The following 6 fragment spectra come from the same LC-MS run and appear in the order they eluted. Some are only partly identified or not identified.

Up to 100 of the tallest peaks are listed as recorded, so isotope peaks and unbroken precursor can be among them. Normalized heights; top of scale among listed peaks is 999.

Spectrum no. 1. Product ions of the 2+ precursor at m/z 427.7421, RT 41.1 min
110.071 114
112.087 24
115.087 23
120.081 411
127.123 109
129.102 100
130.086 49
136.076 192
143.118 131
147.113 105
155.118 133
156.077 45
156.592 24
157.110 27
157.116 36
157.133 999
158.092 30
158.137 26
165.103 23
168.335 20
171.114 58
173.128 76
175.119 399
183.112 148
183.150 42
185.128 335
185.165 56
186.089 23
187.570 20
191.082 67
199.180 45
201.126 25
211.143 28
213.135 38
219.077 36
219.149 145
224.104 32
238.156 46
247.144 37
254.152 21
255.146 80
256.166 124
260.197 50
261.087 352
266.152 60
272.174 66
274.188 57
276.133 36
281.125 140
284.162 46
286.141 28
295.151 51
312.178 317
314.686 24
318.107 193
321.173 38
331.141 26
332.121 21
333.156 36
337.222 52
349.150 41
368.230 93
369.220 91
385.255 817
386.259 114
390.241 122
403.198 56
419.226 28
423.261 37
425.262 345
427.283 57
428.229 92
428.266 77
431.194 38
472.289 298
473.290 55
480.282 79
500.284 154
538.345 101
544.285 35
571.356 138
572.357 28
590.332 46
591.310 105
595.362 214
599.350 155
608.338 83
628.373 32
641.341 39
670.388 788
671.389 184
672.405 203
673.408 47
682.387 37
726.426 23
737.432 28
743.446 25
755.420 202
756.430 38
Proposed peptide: VFQGYLK (confidence 90%)
Peak labels: 120.081: imm F, 136.076: imm Y, 219.149: a2, 591.310: y5-NH3, 147.113: y1, 129.102: y1-H2O, 608.338: y5, 480.282: y4, 260.197: y2, 130.086: y1-NH3, 423.261: y3, 247.144: b2, 419.226: parent-NH3 2+

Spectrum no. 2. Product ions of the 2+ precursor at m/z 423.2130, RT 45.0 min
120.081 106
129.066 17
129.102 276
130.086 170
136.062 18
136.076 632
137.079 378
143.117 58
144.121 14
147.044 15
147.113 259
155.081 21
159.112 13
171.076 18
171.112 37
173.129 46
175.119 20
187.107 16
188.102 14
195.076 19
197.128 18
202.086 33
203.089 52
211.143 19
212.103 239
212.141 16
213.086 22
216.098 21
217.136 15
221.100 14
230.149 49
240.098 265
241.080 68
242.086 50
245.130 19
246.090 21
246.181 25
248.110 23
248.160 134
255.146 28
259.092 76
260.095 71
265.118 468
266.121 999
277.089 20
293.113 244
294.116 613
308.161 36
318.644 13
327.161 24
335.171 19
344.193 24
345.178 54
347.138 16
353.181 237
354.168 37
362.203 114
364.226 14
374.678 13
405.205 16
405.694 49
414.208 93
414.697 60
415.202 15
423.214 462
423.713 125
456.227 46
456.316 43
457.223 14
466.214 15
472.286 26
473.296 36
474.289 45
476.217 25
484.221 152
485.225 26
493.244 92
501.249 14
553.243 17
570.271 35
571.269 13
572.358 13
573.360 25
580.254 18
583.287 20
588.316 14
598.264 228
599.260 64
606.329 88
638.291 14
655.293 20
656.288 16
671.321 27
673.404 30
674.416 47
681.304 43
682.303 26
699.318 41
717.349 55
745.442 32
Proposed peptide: QE(-h2o)LVSC(cam)K (confidence 90%)
Peak labels: 423.214: parent 2+, 129.102: y1-H2O, 240.098: b2, 147.113: y1, 212.103: a2, 353.181: b3, 130.086: y1-NH3, 423.713: parent 2+ 13C, 414.208: parent-H2O 2+, 493.244: y4, 606.329: y5, 414.697: parent-NH3 2+, 681.304: b6-H2O, 699.318: b6, 671.321: a6, 682.303: b6-H2O 13C, 476.217: y4-NH3, 335.171: b3-H2O, 347.138: VSC(cam) internal, 415.202: parent-NH3 2+ 13C, 588.316: y5-H2O

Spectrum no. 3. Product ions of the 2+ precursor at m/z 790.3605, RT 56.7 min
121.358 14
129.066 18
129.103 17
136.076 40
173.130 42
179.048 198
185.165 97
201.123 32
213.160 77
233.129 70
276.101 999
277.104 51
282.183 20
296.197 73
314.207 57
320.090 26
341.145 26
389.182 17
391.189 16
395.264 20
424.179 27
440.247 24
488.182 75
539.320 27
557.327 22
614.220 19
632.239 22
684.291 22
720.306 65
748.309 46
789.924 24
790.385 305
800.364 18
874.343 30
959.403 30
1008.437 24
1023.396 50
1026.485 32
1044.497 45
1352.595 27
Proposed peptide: IVTVGSPAGDM(ox)PYPC(cam) (confidence 60%); or IVTVGSP(ox)AGDMPYPC(cam) (confidence 25%)
Localization is not certain.
Peak labels (top candidate): 276.101: y2, 179.048: y1, 185.165: a2, 213.160: b2, 488.182: PAGDM(ox) internal, 296.197: b3-H2O, 314.207: b3, 277.104: y2 13C, 1023.396: y9, 1044.497: b11, 173.130: VT-CO internal, 136.076: imm Y, 201.123: VT internal, 1026.485: b11-H2O, 539.320: b6-H2O, 320.090: GDM(ox) internal, 341.145: PAGD internal, 557.327: b6, 395.264: b4-H2O, 129.066: AG internal

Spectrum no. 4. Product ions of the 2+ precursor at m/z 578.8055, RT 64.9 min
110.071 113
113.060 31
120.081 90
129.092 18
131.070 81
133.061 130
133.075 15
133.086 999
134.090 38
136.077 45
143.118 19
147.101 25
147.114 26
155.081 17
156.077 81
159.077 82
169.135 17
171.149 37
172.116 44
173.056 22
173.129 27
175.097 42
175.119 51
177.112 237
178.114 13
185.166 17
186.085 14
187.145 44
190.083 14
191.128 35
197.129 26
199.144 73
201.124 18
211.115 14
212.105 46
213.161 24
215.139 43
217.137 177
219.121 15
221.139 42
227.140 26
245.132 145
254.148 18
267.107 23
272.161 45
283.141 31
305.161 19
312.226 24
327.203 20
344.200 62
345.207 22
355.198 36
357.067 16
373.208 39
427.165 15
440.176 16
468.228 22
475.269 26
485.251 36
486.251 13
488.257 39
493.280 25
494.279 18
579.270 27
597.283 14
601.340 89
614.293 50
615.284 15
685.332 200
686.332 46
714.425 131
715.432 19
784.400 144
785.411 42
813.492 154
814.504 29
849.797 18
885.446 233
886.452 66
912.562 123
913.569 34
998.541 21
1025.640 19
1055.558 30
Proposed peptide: TGLTVAEYFR (confidence 99%)
Peak labels: 885.446: y7, 685.332: y5, 784.400: y6, 120.081: imm F, 159.077: b2, 886.452: y7 13C, 175.119: y1, 614.293: y4, 686.332: y5 13C, 136.077: imm Y, 272.161: b3, 373.208: b4, 355.198: b4-H2O, 485.251: y3, 1055.558: y9, 468.228: y3-NH3, 998.541: y8, 305.161: y2-NH3, 254.148: b3-H2O, 486.251: y3 13C

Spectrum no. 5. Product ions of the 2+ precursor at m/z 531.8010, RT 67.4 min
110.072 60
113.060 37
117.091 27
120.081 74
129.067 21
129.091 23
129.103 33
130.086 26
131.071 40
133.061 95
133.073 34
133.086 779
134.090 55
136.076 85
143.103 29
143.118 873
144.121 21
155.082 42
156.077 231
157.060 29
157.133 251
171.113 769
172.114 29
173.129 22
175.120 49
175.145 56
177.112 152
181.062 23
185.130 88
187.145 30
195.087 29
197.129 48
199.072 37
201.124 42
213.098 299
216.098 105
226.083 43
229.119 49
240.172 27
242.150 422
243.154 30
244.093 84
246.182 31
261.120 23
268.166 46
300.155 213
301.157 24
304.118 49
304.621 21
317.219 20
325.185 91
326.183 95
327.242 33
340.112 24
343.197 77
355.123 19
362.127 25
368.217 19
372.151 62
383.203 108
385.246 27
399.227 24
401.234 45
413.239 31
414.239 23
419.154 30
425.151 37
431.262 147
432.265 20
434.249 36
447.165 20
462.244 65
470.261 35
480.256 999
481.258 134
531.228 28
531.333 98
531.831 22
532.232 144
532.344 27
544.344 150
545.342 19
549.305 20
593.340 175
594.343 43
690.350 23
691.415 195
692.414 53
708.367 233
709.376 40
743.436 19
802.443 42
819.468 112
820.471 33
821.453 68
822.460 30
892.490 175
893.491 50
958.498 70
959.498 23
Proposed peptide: AVAIDLPGLGH (confidence 99%)
Peak labels: 480.256: y5, 143.118: a2, 171.113: b2, 242.150: b3, 213.098: y2, 157.133: AI-CO internal, 708.367: y7, 156.077: y1, 300.155: AID internal, 892.490: y9, 593.340: y6, 481.258: y5 13C, 383.203: y4, 326.183: y3, 325.185: PGLG internal, 185.130: AI internal, 821.453: y8, 110.072: imm H, 893.491: y9 13C, 229.119: ID internal, 268.166: LPG internal, 594.343: y6 13C, 201.124: ID-CO internal, 155.082: PG internal, 709.376: y7 13C, 470.261: b5, 413.239: AIDL internal, 243.154: b3 13C, 822.460: y8 13C, 195.087: y2-H2O, 172.114: b2 13C, 301.157: AID internal 13C, 690.350: y7-H2O, 144.121: a2 13C

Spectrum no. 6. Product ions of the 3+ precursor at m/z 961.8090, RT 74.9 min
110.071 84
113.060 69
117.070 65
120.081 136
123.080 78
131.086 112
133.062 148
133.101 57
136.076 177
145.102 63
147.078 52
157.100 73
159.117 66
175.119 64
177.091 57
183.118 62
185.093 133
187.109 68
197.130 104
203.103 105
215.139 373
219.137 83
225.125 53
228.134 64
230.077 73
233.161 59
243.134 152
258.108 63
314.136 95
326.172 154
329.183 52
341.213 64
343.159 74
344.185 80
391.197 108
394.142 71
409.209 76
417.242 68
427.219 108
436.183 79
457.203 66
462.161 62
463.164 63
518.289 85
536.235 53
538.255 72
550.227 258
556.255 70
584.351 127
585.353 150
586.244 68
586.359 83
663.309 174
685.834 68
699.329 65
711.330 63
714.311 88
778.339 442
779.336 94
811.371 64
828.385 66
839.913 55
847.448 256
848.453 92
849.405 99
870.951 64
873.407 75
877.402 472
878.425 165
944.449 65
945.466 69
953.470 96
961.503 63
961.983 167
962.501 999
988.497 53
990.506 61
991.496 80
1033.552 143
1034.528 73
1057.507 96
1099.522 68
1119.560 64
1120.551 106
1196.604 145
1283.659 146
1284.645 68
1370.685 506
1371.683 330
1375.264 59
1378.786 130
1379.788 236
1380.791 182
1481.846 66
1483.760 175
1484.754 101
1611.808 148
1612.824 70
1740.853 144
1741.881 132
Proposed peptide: ELTTEIDNNIEQISSYK(cm)SEITELR (confidence 75%); or none of these (confidence 25%)
Peak labels: 1370.685: y11, 215.139: a2, 1371.683: y11 13C, 847.448: y7, 136.076: imm Y, 1483.760: y12, 326.172: b3-H2O, 243.134: b2, 1611.808: y13, 1283.659: y10, 1196.604: y9, 1740.853: y14, 1033.552: y8, 427.219: b4-H2O, 1484.754: y12 13C, 848.453: y7 13C, 518.289: y4, 344.185: b3, 343.159: IDN internal, 1612.824: y13 13C, 556.255: b5-H2O, 685.834: y11 2+, 417.242: y3, 457.203: IDNN internal, 870.951: y14 2+, 175.119: y1, 225.125: b2-H2O, 329.183: QIS internal

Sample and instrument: The sample was obtained from Homo sapiens. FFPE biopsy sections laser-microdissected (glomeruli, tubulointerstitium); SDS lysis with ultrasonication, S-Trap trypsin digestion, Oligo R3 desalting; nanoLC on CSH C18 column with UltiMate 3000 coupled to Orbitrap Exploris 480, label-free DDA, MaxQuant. Sample details: material: laser-microdissected kidney biopsy tissue (FFPE); clinical group: idiopathic nephrotic syndrome. The sample was digested using trypsin. Mass spectrometer: Orbitrap Exploris 480. Fragmentation method: HCD.